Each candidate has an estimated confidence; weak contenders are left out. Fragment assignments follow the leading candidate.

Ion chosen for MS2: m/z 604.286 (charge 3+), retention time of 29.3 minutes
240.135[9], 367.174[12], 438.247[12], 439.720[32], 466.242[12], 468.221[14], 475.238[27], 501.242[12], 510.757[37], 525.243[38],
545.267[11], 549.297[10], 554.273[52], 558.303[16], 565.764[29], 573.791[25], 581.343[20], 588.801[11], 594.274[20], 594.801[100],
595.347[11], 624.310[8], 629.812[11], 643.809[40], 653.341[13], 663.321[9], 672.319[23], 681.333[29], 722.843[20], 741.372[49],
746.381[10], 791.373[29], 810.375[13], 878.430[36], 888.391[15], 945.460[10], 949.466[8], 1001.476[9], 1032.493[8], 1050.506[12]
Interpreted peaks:
y3 +HPN 367.174
y4 +T 468.221
y5 +G 525.243
y6 +V 624.310
y7 +G 681.333
y8 +E 810.375
b7 888.391
b8 +I 1001.476
b8^2 501.242
b9^2 +E 565.764
b10^2 +G 594.274
b11^2 +V 643.809
b12^2 +G 672.319
b13^2 +T 722.843
b14^2 +H 791.373
y7-H2O 663.321
ID: VEHYDMIIEGVGTHPN
Match probability: 99%
Elemental formula: C79H119N21O26S; Theoretical neutral mass: 1809.8356 Da; Species: Staphylococcus aureus

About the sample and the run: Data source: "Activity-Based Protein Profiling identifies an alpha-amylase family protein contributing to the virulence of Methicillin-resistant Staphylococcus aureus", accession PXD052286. The sample analysed here came from Staphylococcus aureus. Experimental condition: strain: USA300 JE2; material: cells; medium: tryptic soy agar with 100 mM MgCl2; time: 24 h growth; extract: streptavidin enrichment of probe-labelled proteins. Proteins were digested with trypsin. Acquired on LTQ Orbitrap with CID.